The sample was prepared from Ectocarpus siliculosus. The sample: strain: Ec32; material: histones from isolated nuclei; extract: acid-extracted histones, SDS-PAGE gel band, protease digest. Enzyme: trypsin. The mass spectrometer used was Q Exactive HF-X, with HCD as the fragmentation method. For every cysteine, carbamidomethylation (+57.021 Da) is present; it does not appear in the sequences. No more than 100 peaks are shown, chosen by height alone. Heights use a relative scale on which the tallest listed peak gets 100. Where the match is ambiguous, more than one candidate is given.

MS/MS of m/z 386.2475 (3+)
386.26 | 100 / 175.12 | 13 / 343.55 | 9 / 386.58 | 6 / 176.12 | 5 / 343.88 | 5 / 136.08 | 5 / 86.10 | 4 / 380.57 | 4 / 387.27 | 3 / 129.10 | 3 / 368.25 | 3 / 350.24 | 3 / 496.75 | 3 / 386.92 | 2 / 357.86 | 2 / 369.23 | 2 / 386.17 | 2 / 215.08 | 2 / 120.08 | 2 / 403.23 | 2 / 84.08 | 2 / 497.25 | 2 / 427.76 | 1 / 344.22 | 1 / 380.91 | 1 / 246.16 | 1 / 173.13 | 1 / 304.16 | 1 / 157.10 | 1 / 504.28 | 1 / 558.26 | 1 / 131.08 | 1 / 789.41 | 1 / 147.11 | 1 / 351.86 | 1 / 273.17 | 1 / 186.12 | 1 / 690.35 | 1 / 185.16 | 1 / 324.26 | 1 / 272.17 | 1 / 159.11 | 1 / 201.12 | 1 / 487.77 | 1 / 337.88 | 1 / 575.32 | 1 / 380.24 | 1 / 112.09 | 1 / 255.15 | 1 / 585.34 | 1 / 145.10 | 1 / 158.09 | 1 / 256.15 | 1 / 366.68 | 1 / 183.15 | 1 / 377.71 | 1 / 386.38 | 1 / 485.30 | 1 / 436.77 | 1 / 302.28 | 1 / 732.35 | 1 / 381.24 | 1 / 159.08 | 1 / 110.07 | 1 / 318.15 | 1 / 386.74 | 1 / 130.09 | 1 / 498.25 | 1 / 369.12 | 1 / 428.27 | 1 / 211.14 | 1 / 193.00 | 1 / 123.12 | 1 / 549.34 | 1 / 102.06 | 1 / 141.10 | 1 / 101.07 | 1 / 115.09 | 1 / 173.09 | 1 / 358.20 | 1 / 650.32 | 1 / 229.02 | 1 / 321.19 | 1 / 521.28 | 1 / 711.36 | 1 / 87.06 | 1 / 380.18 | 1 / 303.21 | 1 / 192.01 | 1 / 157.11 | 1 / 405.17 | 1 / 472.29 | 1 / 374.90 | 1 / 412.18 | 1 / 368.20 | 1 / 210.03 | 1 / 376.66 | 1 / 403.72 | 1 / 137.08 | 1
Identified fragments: no ion series assigned
Plausible peptides: none found
Neutral mass: 1155.721 Da